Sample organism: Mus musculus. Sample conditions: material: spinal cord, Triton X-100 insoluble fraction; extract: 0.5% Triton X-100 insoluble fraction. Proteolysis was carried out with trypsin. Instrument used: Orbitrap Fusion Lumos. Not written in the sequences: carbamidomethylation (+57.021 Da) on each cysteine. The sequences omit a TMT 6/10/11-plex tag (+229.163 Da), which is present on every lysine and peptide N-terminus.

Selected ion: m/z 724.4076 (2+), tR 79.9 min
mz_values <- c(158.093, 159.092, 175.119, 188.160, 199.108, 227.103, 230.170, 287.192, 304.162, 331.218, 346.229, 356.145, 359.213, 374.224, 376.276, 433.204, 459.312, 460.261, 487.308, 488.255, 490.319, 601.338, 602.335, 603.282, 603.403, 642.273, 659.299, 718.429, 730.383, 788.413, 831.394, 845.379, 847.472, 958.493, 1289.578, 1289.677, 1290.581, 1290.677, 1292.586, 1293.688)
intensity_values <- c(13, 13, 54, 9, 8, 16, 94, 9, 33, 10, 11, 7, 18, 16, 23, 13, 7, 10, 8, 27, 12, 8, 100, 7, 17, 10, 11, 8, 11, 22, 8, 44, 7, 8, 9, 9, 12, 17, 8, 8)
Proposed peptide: EELEDLNK - high, 99%
Modified residues: only the fixed ones
Elemental formula: C57[13C]8H108N12[15N]2O22
Precursor mass error: +2.4 ppm
Explained intensity: 35%
Cleavages seen: 7 of 7
From protein: Syntaxin-2 (Stx2, Q80W45)
Residues: 73-80
Observed mass: 1446.801 Da
Stretches of unproven order: none
Peak labels:
* 230.170 = intact tag
* 488.255 = b2+
* 376.276 = y1+
* 359.213 = b1+
* 603.403 = y3+
* 490.319 = y2+
* 730.383 = b4+
* 460.261 = a2+
* 331.218 = a1+
* 718.429 = y4+
* 601.338 = b3+
* 958.493 = b6+
* 847.472 = y5+
Probably co-isolated: GSLDWPEEER, 2+, precursor 723.86. Ions: y1+ 175.119, y2+ 304.162, b2+ 374.224, y3+ 433.204, b3+ 487.308, b4+ 602.335, y5+ 659.299, b5+ 788.413, y6+ 845.379